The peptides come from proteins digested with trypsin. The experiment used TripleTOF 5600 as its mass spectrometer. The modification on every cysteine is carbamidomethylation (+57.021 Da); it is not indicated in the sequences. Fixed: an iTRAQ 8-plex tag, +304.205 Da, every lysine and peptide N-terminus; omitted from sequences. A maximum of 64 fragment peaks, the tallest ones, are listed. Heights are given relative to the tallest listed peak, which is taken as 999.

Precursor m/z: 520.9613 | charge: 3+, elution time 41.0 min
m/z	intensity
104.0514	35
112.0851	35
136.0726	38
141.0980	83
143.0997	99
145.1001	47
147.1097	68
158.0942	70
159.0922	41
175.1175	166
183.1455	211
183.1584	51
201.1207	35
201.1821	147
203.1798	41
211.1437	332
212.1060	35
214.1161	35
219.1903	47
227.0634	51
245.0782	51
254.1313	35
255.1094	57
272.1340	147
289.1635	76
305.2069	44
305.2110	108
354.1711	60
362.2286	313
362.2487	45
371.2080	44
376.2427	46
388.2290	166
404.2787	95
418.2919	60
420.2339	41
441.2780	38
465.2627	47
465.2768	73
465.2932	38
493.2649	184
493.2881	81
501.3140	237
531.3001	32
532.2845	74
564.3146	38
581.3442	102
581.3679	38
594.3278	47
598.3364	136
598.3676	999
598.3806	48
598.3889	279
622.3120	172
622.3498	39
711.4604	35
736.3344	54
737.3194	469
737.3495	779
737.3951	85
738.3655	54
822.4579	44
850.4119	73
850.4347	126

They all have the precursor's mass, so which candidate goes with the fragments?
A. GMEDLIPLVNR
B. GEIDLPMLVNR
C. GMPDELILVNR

(A)

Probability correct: 99%
Interpreted peaks: [(104.05, "imm. M"), (158.09, "y1-NH3"), (175.12, "y1"), (211.14, "int(IP)"), (245.08, "int(ED)"), (272.13, "y2-NH3"), (289.16, "y2"), (305.21, "whole tag"), (362.23, "b1"), (371.21, "y3-NH3"), (388.23, "y3"), (465.28, "a2"), (493.26, "b2"), (501.31, "y4"), (581.34, "y5-NH3"), (594.33, "a3"), (598.37, "y5"), (622.31, "b3"), (711.46, "y6"), (737.35, "b4"), (850.43, "b5")]